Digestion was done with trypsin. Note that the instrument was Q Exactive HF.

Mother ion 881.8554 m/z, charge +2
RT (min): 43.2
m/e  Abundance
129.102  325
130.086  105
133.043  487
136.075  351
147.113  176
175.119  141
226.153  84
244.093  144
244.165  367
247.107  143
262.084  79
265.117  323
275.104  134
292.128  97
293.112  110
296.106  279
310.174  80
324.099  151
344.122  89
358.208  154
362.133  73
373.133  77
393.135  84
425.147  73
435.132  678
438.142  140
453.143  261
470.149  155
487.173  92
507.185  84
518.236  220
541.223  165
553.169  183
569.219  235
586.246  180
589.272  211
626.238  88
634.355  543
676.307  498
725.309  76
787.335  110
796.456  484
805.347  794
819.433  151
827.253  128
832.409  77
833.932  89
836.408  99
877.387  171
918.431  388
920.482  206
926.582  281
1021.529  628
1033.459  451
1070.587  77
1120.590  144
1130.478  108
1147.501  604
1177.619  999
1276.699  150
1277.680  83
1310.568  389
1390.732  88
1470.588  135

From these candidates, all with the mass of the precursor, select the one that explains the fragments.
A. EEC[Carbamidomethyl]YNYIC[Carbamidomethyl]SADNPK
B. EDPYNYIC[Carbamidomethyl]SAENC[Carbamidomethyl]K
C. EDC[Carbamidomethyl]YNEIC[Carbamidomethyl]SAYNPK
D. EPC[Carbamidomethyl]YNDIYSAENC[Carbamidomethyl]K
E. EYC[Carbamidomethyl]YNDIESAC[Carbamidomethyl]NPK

Candidate E.

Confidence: confident, 99%
Fragment annotation: 147.113 is y1+ | 244.165 is y2+ | 358.208 is y3+ | 518.236 is y4+ | 589.272 is y5+ | 676.307 is y6+ | 805.347 is y7+ | 918.431 is y8+ | 1033.459 is y9+ | 1147.501 is y10+ | 1310.568 is y11+ | 1470.588 is y12+ | 293.112 is b2+ | 453.143 is b3+ | 129.102 is y1-H2O+ | 130.086 is y1-NH3+ | 226.153 is y2-H2O+ | 787.335 is y7-H2O+ | 1130.478 is y10-NH3+ | 275.104 is b2-H2O+ | 435.132 is b3-H2O+ | 265.117 is a2+ | 425.147 is a3+ | 296.106 is int(YC[Carbamidomethyl]-CO) | 324.099 is int(YC[Carbamidomethyl]) | 438.142 is int(C[Carbamidomethyl]YN) | 553.169 is int(C[Carbamidomethyl]YND) | 133.043 is imm(C(cam)) | 136.075 is imm(Y)